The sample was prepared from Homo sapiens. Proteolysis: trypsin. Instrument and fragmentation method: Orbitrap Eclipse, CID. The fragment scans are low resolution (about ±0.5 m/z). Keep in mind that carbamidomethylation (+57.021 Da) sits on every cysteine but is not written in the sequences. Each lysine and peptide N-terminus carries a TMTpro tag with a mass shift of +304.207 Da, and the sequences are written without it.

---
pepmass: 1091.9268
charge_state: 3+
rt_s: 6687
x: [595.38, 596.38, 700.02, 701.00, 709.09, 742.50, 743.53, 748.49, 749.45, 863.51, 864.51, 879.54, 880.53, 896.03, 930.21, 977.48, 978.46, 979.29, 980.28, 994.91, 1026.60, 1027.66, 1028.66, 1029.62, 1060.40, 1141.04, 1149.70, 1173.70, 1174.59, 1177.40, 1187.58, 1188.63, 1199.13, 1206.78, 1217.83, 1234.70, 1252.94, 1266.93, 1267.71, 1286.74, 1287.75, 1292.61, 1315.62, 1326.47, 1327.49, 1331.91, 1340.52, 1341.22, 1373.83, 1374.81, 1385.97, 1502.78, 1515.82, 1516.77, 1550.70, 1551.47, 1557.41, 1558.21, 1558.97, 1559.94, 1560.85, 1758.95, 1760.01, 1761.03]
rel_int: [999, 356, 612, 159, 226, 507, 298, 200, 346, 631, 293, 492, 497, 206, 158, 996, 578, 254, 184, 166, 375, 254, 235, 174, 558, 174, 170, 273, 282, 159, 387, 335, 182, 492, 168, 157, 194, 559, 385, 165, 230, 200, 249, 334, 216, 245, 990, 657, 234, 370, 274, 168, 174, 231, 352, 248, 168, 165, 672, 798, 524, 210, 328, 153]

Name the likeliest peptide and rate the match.
SENLDNPIQTVSLGQSLFFHFPPLLR
Assignment confidence: very high, 99%

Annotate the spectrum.
mz,ion
595.38,y5
742.50,y6 +F
879.54,y7 +H
1026.60,y8 +F
1173.70,y9 +F
1286.74,y10 +L
1373.83,y11 +S
1558.97,y13 +GQ
1758.95,y15 +SL
748.49,b4
863.51,b5 +D
977.48,b6 +N
1187.58,b8 +PI
1315.62,b9 +Q
709.09,b10++ +T
1515.82,b11 +V
994.91,b16++
1266.93,b20++
1340.52,b21++ +F
1550.70,b25++
596.38,y5 13C
743.53,y6 13C
864.51,b5 13C
978.46,b6 13C
1027.66,y8 13C
1188.63,b8 13C
1559.94,y13 13C

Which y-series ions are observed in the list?
y5, y6, y7, y8, y9, y10, y11, y13 and y15.

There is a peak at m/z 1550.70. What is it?
m/z 1550.70 represents b25++, namely the first 25 residues (SENLDNPIQTVSLGQSLFFHFPPLL), charge 2+.

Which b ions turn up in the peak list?
b4, b5, b6, b8, b9, b10, b11, b16, b20, b21 and b25.